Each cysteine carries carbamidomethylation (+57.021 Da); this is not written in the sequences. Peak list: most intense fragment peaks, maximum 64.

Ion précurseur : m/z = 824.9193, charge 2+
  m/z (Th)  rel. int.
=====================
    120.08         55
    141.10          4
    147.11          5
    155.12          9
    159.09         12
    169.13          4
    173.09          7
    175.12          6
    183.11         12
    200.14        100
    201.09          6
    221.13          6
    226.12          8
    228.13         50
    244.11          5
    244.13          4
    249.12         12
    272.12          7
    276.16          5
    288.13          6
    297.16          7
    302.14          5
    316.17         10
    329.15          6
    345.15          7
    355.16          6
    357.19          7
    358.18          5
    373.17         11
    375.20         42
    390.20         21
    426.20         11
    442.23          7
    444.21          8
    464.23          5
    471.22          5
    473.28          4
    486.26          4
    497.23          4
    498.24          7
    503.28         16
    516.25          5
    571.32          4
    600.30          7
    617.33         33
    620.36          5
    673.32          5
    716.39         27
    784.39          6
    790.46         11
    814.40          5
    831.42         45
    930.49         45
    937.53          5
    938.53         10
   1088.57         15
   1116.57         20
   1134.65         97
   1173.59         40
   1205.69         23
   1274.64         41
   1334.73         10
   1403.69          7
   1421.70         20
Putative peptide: NLFTGWVDVNLNEK - 0.99
Modifications: none
Theoretical neutral mass: 1647.8257 Da
Precursor error: -1.0 ppm
Backbone bonds with an ion: 12 of 13
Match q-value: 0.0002
Protein: 2,3-bisphosphoglycerate-dependent phosphoglycerate mutase (gpmA2, A0ABY3Z5M1)
Taxon: Streptomyces rimosus
Measured neutral mass: 1647.824 Da
Peaks accounted for: [(120.08, "immonium F"), (147.11, "y1"), (159.09, "immonium W"), (200.14, "a2"), (221.13, "int FT-CO"), (228.13, "b2"), (244.11, "int GW"), (249.12, "int FT"), (276.16, "y2"), (329.15, "int DVN"), (345.15, "int TGW"), (357.19, "b3-H2O"), (358.18, "b3-NH3"), (373.17, "y3-NH3"), (375.20, "b3"), (390.20, "y3"), (442.23, "int DVNL"), (471.22, "int NLNE"), (486.26, "y4-NH3"), (503.28, "y4"), (600.30, "y5-NH3"), (617.33, "y5"), (716.39, "y6"), (814.40, "y7-NH3"), (831.42, "y7"), (930.49, "y8"), (1116.57, "y9"), (1173.59, "y10"), (1274.64, "y11"), (1403.69, "y12-H2O"), (1421.70, "y12")]

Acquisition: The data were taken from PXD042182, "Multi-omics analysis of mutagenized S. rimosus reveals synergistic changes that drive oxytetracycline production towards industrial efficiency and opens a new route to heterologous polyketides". The biological source of the sample is Streptomyces rimosus subsp. rimosus. Conditions of this sample: material: cells. Proteins were subjected to digestion with trypsin. The data come from Q Exactive HF. Peaks come from MaxQuant's processed lists, in which most multiply charged fragments are given as 1+.